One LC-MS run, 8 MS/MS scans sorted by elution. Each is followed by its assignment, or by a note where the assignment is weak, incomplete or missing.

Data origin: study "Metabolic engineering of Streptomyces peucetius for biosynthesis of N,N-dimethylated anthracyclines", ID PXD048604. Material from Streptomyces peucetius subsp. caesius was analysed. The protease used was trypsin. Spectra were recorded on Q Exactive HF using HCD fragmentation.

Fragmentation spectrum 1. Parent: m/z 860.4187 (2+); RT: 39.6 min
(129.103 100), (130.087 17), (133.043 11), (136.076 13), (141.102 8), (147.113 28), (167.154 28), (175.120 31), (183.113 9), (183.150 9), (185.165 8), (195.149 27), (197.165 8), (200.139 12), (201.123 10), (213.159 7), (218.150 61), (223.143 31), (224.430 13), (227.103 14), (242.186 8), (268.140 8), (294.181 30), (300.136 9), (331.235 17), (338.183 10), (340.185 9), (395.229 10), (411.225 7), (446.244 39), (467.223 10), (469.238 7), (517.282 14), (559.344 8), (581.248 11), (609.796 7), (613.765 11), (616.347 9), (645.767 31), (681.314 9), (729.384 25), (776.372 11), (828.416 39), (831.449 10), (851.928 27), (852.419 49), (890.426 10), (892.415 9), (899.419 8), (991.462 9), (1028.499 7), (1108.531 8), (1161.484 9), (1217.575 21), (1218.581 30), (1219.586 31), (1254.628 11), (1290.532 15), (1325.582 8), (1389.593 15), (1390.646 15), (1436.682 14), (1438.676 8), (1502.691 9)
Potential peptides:
1. M[Oxidation]N[Deamidated]GIDRNDLDEVIAK (confidence 80%)
2. something unlisted (confidence 20%)
Precursor neutral mass: 1718.823 Da
Fragment matches:
(129.103 100) [y1-H2O+], (130.087 17) [y1-NH3+], (133.043 11) [?], (136.076 13) [?], (141.102 8) [?], (147.113 28) [y1+], (167.154 28) [?], (175.120 31) [?], (183.113 9) [?], (183.150 9) [?], (185.165 8) [?], (195.149 27) [?], (197.165 8) [?], (200.139 12) [y2-H2O+], (201.123 10) [y2-NH3+], (213.159 7) [?], (218.150 61) [y2+], (223.143 31) [?], (224.430 13) [?], (227.103 14) [?], (242.186 8) [?], (268.140 8) [?], (294.181 30) [?], (300.136 9) [?], (331.235 17) [y3+], (338.183 10) [?], (340.185 9) [?], (395.229 10) [?], (411.225 7) [?], (446.244 39) [?], (467.223 10) [?], (469.238 7) [?], (517.282 14) [?], (559.344 8) [y5+], (581.248 11) [b10++], (609.796 7) [?], (613.765 11) [?], (616.347 9) [?], (645.767 31) [b11++], (681.314 9) [?], (729.384 25) [y13++], (776.372 11) [?], (828.416 39) [prec-CH4SO++], (831.449 10) [?], (851.928 27) [?], (852.419 49) [?], (890.426 10) [?], (892.415 9) [?], (899.419 8) [?], (991.462 9) [?], (1028.499 7) [?], (1108.531 8) [?], (1161.484 9) [b10+], (1217.575 21) [?], (1218.581 30) [?], (1219.586 31) [?], (1254.628 11) [?], (1290.532 15) [b11+], (1325.582 8) [?], (1389.593 15) [b12+], (1390.646 15) [?], (1436.682 14) [?], (1438.676 8) [b13-CH4SO+], (1502.691 9) [b13+]

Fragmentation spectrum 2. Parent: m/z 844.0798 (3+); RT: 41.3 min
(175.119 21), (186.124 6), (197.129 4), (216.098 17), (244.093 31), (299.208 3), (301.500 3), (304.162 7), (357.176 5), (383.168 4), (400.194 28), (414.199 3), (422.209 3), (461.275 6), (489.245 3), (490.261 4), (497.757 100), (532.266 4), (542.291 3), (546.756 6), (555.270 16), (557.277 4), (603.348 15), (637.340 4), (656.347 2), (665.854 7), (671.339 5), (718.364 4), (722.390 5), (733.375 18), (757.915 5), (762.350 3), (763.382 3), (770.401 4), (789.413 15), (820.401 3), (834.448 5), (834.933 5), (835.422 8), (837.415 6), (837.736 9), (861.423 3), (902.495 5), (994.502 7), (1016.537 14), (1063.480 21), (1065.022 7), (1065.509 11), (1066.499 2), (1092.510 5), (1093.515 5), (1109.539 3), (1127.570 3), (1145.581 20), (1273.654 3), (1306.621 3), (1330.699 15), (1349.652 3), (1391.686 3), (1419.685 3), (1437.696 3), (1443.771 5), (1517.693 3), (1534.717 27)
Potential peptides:
1. RGADGGFTVSDVGSLN[Deamidated]GTYVNRER with an M+2 precursor (confidence 90%)
Modifications: deamidation on N16 | Protein: FHA domain-containing protein (OGH68_05580, A0ABY6IL14) | Position in protein: 260-283 | Precursor neutral mass: 2529.218 Da (M+2 peak)
Fragment matches:
(175.119 21) [y1+], (186.124 6) [?], (197.129 4) [?], (216.098 17) [?], (244.093 31) [GAD internal], (299.208 3) [?], (301.500 3) [?], (304.162 7) [y2+], (357.176 5) [?], (383.168 4) [b4-NH3+], (400.194 28) [b4+], (414.199 3) [?], (422.209 3) [b9-H2O++], (461.275 6) [?], (489.245 3) [y8-NH3++], (490.261 4) [?], (497.757 100) [y8++], (532.266 4) [?], (542.291 3) [?], (546.756 6) [y9-NH3++], (555.270 16) [y9++], (557.277 4) [y4-NH3+], (603.348 15) [?], (637.340 4) [?], (656.347 2) [y5-NH3+], (665.854 7) [?], (671.339 5) [?], (718.364 4) [?], (722.390 5) [?], (733.375 18) [y13++], (757.915 5) [?], (762.350 3) [b8+], (763.382 3) [?], (770.401 4) [?], (789.413 15) [?], (820.401 3) [?], (834.448 5) [?], (834.933 5) [?], (835.422 8) [?], (837.415 6) [prec-H2O+++], (837.736 9) [prec-NH3+++], (861.423 3) [b9+], (902.495 5) [?], (994.502 7) [y8+], (1016.537 14) [?], (1063.480 21) [b11+], (1065.022 7) [y20++], (1065.509 11) [?], (1066.499 2) [?], (1092.510 5) [y9-NH3+], (1093.515 5) [y9-NH3+ isotope], (1109.539 3) [y9+], (1127.570 3) [?], (1145.581 20) [?], (1273.654 3) [?], (1306.621 3) [?], (1330.699 15) [?], (1349.652 3) [y12-NH3+], (1391.686 3) [a15+], (1419.685 3) [b15+], (1437.696 3) [?], (1443.771 5) [?], (1517.693 3) [b16-NH3+], (1534.717 27) [b16+]

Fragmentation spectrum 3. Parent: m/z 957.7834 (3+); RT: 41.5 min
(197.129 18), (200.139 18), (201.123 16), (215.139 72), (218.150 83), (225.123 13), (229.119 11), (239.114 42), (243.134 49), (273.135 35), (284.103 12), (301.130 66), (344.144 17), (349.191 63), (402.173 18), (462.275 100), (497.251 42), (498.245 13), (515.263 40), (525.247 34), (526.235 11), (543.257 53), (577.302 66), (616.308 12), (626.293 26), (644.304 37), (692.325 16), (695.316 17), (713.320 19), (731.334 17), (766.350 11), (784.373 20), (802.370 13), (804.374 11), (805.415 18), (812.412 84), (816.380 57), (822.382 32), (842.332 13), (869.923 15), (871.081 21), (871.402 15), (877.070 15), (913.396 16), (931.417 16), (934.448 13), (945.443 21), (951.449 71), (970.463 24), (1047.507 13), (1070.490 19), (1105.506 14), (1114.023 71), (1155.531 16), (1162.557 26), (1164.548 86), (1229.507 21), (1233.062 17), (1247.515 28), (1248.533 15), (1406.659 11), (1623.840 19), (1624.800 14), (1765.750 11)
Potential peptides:
1. ELYHTSAESNN[Deamidated]GRFSNKEIDDLMAK with an M+1 precursor (confidence 90%)
Modifications: deamidation on N11 | Precursor neutral mass: 2870.328 Da (M+1 peak)
Fragment matches:
(197.129 18) [?], (200.139 18) [y2-H2O+], (201.123 16) [y2-NH3+], (215.139 72) [a2+], (218.150 83) [y2+], (225.123 13) [b2-H2O+], (229.119 11) [ID internal], (239.114 42) [HT internal], (243.134 49) [b2+], (273.135 35) [YH-CO internal], (284.103 12) [?], (301.130 66) [YH internal], (344.144 17) [IDD internal], (349.191 63) [y3+], (402.173 18) [?], (462.275 100) [y4+], (497.251 42) [?], (498.245 13) [?], (515.263 40) [a4+], (525.247 34) [b4-H2O+], (526.235 11) [?], (543.257 53) [b4+], (577.302 66) [y5+], (616.308 12) [a5+], (626.293 26) [b5-H2O+], (644.304 37) [b5+], (692.325 16) [y6+], (695.316 17) [?], (713.320 19) [b6-H2O+], (731.334 17) [b6+], (766.350 11) [?], (784.373 20) [b7-H2O+], (802.370 13) [b7+], (804.374 11) [b14++], (805.415 18) [y7+], (812.412 84) [y14++], (816.380 57) [?], (822.382 32) [y22+++], (842.332 13) [?], (869.923 15) [y15++], (871.081 21) [?], (871.402 15) [?], (877.070 15) [?], (913.396 16) [b8-H2O+], (931.417 16) [b8+], (934.448 13) [y8+], (945.443 21) [?], (951.449 71) [prec-H2O+++], (970.463 24) [y17++], (1047.507 13) [?], (1070.490 19) [y19++], (1105.506 14) [y20-NH3++], (1114.023 71) [y20++], (1155.531 16) [y21-H2O++], (1162.557 26) [?], (1164.548 86) [y21++], (1229.507 21) [b11-H2O+], (1233.062 17) [y22++], (1247.515 28) [b11+], (1248.533 15) [?], (1406.659 11) [?], (1623.840 19) [y14+], (1624.800 14) [?], (1765.750 11) [?]

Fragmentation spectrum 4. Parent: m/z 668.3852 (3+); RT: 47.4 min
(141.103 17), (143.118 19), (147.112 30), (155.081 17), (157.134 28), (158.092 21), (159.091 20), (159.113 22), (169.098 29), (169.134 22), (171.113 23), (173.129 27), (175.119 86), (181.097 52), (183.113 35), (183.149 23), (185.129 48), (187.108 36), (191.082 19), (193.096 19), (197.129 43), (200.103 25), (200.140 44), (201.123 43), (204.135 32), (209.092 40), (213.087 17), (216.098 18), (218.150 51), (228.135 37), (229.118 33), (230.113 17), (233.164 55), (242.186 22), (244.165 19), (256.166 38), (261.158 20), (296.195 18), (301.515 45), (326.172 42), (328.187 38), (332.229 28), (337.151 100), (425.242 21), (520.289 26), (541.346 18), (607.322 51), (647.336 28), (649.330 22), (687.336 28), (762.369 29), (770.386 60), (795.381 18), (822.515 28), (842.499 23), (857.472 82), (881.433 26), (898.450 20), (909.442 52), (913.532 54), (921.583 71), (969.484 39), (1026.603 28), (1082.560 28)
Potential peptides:
1. IAALKPDLVIAQYSGMKK[Carbamidomethyl] (confidence 45%)
2. IAALKPDLVIAQYSGMK[Carbamidomethyl]K (confidence 30%)
3. something unlisted (confidence 25%)
Precursor neutral mass: 2002.134 Da
Fragment matches under the best match:
(141.103 17) [?], (143.118 19) [?], (147.112 30) [?], (155.081 17) [?], (157.134 28) [a2+], (158.092 21) [?], (159.091 20) [?], (159.113 22) [?], (169.098 29) [?], (169.134 22) [?], (171.113 23) [?], (173.129 27) [?], (175.119 86) [?], (181.097 52) [?], (183.113 35) [?], (183.149 23) [?], (185.129 48) [b2+], (187.108 36) [y1-NH3+], (191.082 19) [?], (193.096 19) [?], (197.129 43) [?], (200.103 25) [?], (200.140 44) [?], (201.123 43) [?], (204.135 32) [y1+], (209.092 40) [?], (213.087 17) [?], (216.098 18) [?], (218.150 51) [?], (228.135 37) [?], (229.118 33) [?], (230.113 17) [?], (233.164 55) [?], (242.186 22) [?], (244.165 19) [?], (256.166 38) [b3+], (261.158 20) [?], (296.195 18) [?], (301.515 45) [?], (326.172 42) [PDL internal], (328.187 38) [DLV internal], (332.229 28) [y2+], (337.151 100) [?], (425.242 21) [PDLV internal], (520.289 26) [y4+], (541.346 18) [?], (607.322 51) [y5+], (647.336 28) [?], (649.330 22) [?], (687.336 28) [?], (762.369 29) [?], (770.386 60) [y6+], (795.381 18) [?], (822.515 28) [b8+], (842.499 23) [?], (857.472 82) [?], (881.433 26) [y7-NH3+], (898.450 20) [y7+], (909.442 52) [?], (913.532 54) [?], (921.583 71) [b9+], (969.484 39) [y8+], (1026.603 28) [?], (1082.560 28) [y9+]

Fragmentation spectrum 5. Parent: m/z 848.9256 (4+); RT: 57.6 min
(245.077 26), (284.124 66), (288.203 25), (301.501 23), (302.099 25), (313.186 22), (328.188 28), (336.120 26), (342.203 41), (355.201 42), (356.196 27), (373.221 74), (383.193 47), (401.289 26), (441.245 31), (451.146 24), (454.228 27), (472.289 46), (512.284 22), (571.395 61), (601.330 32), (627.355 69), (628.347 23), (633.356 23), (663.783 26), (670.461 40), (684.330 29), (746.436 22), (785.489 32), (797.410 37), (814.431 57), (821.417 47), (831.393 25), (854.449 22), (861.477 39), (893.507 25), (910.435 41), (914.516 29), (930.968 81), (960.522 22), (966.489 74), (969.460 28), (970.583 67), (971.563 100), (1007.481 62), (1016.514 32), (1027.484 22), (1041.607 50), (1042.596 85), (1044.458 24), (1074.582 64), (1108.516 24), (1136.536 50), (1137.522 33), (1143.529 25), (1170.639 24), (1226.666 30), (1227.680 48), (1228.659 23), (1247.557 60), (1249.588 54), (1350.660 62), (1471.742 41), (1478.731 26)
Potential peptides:
1. QALQAGDIDGYDLVAPADVKTLEGEGYEVPTR with an M+2 precursor (confidence 98%)
Modifications: none | Precursor neutral mass: 3391.673 Da (M+2 peak)
Fragment matches:
(245.077 26) [?], (284.124 66) [PAD internal], (288.203 25) [?], (301.501 23) [?], (302.099 25) [?], (313.186 22) [b3+], (328.188 28) [DLV internal], (336.120 26) [DGY internal], (342.203 41) [?], (355.201 42) [?], (356.196 27) [y3-NH3+], (373.221 74) [y3+], (383.193 47) [PADV internal], (401.289 26) [?], (441.245 31) [b4+], (451.146 24) [DGYD internal], (454.228 27) [?], (472.289 46) [y4+], (512.284 22) [b5+], (571.395 61) [?], (601.330 32) [y5+], (627.355 69) [?], (628.347 23) [?], (633.356 23) [?], (663.783 26) [?], (670.461 40) [?], (684.330 29) [b7+], (746.436 22) [?], (785.489 32) [?], (797.410 37) [b8+], (814.431 57) [?], (821.417 47) [y7+], (831.393 25) [?], (854.449 22) [?], (861.477 39) [?], (893.507 25) [?], (910.435 41) [?], (914.516 29) [?], (930.968 81) [y17++], (960.522 22) [?], (966.489 74) [y18++], (969.460 28) [b10+], (970.583 67) [?], (971.563 100) [?], (1007.481 62) [y9+], (1016.514 32) [?], (1027.484 22) [?], (1041.607 50) [?], (1042.596 85) [?], (1044.458 24) [?], (1074.582 64) [?], (1108.516 24) [?], (1136.536 50) [y10+], (1137.522 33) [?], (1143.529 25) [?], (1170.639 24) [?], (1226.666 30) [?], (1227.680 48) [?], (1228.659 23) [?], (1247.557 60) [b12+], (1249.588 54) [y11+], (1350.660 62) [y12+], (1471.742 41) [?], (1478.731 26) [y13+]

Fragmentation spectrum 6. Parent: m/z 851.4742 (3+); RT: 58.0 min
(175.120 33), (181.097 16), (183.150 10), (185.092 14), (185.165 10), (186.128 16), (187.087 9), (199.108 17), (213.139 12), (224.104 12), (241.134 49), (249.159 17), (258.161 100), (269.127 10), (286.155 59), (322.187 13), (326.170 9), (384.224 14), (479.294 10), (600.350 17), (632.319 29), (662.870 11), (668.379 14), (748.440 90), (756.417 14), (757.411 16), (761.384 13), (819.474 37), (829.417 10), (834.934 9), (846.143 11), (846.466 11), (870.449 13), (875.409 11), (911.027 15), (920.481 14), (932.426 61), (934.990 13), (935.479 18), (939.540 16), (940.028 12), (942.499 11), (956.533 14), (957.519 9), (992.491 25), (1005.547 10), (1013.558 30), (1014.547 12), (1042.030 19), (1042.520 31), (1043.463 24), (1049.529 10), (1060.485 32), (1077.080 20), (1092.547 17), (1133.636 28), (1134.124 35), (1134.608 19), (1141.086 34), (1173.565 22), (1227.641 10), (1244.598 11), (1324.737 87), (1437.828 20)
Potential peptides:
1. WVLGSMGPGTKLPTLGHAPYTVLR with an M+1 precursor (confidence 99%)
Modifications: none | Protein: Methionine synthase (metH, A0ABY6I2M6) | Position in protein: 128-151 | Precursor neutral mass: 2551.401 Da (M+1 peak)
Fragment matches:
(175.120 33) [y1+], (181.097 16) [PT-H2O internal], (183.150 10) [?], (185.092 14) [?], (185.165 10) [?], (186.128 16) [?], (187.087 9) [?], (199.108 17) [PT internal], (213.139 12) [?], (224.104 12) [?], (241.134 49) [?], (249.159 17) [?], (258.161 100) [a2+], (269.127 10) [?], (286.155 59) [b2+], (322.187 13) [?], (326.170 9) [?], (384.224 14) [PGTK internal], (479.294 10) [?], (600.350 17) [?], (632.319 29) [?], (662.870 11) [b13++], (668.379 14) [?], (748.440 90) [y6+], (756.417 14) [?], (757.411 16) [?], (761.384 13) [?], (819.474 37) [y7+], (829.417 10) [?], (834.934 9) [?], (846.143 11) [?], (846.466 11) [?], (870.449 13) [?], (875.409 11) [?], (911.027 15) [y17++], (920.481 14) [?], (932.426 61) [?], (934.990 13) [?], (935.479 18) [?], (939.540 16) [y18++], (940.028 12) [?], (942.499 11) [b19-NH3++], (956.533 14) [y8+], (957.519 9) [?], (992.491 25) [?], (1005.547 10) [?], (1013.558 30) [y9+], (1014.547 12) [?], (1042.030 19) [?], (1042.520 31) [?], (1043.463 24) [?], (1049.529 10) [?], (1060.485 32) [?], (1077.080 20) [y21++], (1092.547 17) [?], (1133.636 28) [y22++], (1134.124 35) [?], (1134.608 19) [?], (1141.086 34) [?], (1173.565 22) [?], (1227.641 10) [?], (1244.598 11) [?], (1324.737 87) [y12+], (1437.828 20) [y13+]

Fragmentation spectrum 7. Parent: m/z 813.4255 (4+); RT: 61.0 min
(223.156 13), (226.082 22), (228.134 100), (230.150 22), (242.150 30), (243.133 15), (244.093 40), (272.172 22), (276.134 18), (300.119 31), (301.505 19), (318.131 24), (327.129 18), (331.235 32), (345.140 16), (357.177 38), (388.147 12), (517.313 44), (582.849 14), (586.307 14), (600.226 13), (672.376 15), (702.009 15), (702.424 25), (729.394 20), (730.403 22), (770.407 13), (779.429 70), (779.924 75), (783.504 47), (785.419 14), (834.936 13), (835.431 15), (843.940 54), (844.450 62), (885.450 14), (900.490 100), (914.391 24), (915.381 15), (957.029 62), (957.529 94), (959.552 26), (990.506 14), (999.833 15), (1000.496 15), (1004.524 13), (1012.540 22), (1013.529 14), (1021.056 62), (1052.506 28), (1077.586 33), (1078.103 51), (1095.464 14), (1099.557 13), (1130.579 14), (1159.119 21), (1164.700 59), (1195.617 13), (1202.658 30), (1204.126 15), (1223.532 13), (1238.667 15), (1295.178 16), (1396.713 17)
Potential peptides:
1. INETSDGGASYLQLLEPTREDSAVGKWLAK with an M+2 precursor (confidence 90%)
Modifications: none | Protein: Methylmalonyl-CoA epimerase (mce, A0ABY6IBQ7) | Position in protein: 48-77 | Precursor neutral mass: 3249.673 Da (M+2 peak)
Fragment matches:
(223.156 13) [?], (226.082 22) [NE-H2O internal], (228.134 100) [b2+], (230.150 22) [?], (242.150 30) [LQ internal], (243.133 15) [LE internal], (244.093 40) [NE internal], (272.172 22) [?], (276.134 18) [?], (300.119 31) [ETS-H2O internal], (301.505 19) [?], (318.131 24) [ETS internal], (327.129 18) [NET-H2O internal], (331.235 32) [y3+], (345.140 16) [NET internal], (357.177 38) [b3+], (388.147 12) [?], (517.313 44) [y4+], (582.849 14) [?], (586.307 14) [?], (600.226 13) [?], (672.376 15) [?], (702.009 15) [?], (702.424 25) [y6+], (729.394 20) [?], (730.403 22) [?], (770.407 13) [y14-H2O++], (779.429 70) [y14++], (779.924 75) [y14++ isotope], (783.504 47) [?], (785.419 14) [?], (834.936 13) [y15-H2O++], (835.431 15) [y15-NH3++], (843.940 54) [y15++], (844.450 62) [?], (885.450 14) [?], (900.490 100) [y16++], (914.391 24) [b10-H2O+], (915.381 15) [b10-NH3+], (957.029 62) [y17++], (957.529 94) [y17++ isotope], (959.552 26) [y9+], (990.506 14) [?], (999.833 15) [?], (1000.496 15) [?], (1004.524 13) [?], (1012.540 22) [y18-NH3++], (1013.529 14) [?], (1021.056 62) [y18++], (1052.506 28) [?], (1077.586 33) [y19++], (1078.103 51) [?], (1095.464 14) [b11+], (1099.557 13) [?], (1130.579 14) [?], (1159.119 21) [y20++], (1164.700 59) [?], (1195.617 13) [?], (1202.658 30) [y21++], (1204.126 15) [?], (1223.532 13) [?], (1238.667 15) [?], (1295.178 16) [y24++], (1396.713 17) [?]

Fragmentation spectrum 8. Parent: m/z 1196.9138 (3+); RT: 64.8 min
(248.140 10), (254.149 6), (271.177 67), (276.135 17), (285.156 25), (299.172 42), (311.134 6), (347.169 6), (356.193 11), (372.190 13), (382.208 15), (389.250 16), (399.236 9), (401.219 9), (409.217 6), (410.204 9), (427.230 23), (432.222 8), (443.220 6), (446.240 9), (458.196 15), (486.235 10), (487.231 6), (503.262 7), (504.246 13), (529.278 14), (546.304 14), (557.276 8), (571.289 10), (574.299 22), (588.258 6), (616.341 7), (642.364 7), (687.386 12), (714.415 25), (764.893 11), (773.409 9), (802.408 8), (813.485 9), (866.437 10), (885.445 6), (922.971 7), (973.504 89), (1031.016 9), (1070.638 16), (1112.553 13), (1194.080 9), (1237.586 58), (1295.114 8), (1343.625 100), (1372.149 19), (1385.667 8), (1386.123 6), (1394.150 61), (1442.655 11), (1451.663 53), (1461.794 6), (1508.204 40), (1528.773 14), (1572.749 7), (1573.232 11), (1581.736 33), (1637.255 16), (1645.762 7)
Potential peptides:
1. AAGVQFLDTPDSYYDTLGEW[Dioxidation]AGETRVPVETLR (confidence 80%)
2. something unlisted (confidence 20%)
Precursor neutral mass: 3587.720 Da
Fragment matches:
(248.140 10) [QF-CO internal], (254.149 6) [?], (271.177 67) [y2-NH3+], (276.135 17) [QF internal], (285.156 25) [GVQ internal], (299.172 42) [b4+], (311.134 6) [?], (347.169 6) [?], (356.193 11) [AGVQ internal], (372.190 13) [?], (382.208 15) [?], (389.250 16) [y3+], (399.236 9) [a5+], (401.219 9) [?], (409.217 6) [b5-H2O+], (410.204 9) [b5-NH3+], (427.230 23) [b5+], (432.222 8) [GVQF internal], (443.220 6) [?], (446.240 9) [?], (458.196 15) [?], (486.235 10) [?], (487.231 6) [?], (503.262 7) [?], (504.246 13) [QFLD internal], (529.278 14) [?], (546.304 14) [a6+], (557.276 8) [b6-NH3+], (571.289 10) [?], (574.299 22) [b6+], (588.258 6) [?], (616.341 7) [?], (642.364 7) [?], (687.386 12) [b7+], (714.415 25) [y6+], (764.893 11) [y13-NH3++], (773.409 9) [y13++], (802.408 8) [b8+], (813.485 9) [y7+], (866.437 10) [y15++], (885.445 6) [b9-H2O+], (922.971 7) [y16++], (973.504 89) [y17++], (1031.016 9) [y18++], (1070.638 16) [y9+], (1112.553 13) [y19++], (1194.080 9) [y20++], (1237.586 58) [y21++], (1295.114 8) [y22++], (1343.625 100) [y23++], (1372.149 19) [?], (1385.667 8) [y24-NH3++], (1386.123 6) [?], (1394.150 61) [y24++], (1442.655 11) [y25-H2O++], (1451.663 53) [y25++], (1461.794 6) [?], (1508.204 40) [y26++], (1528.773 14) [y13-NH3+], (1572.749 7) [y27-H2O++], (1573.232 11) [y27-NH3++], (1581.736 33) [y27++], (1637.255 16) [y28-NH3++], (1645.762 7) [y28++]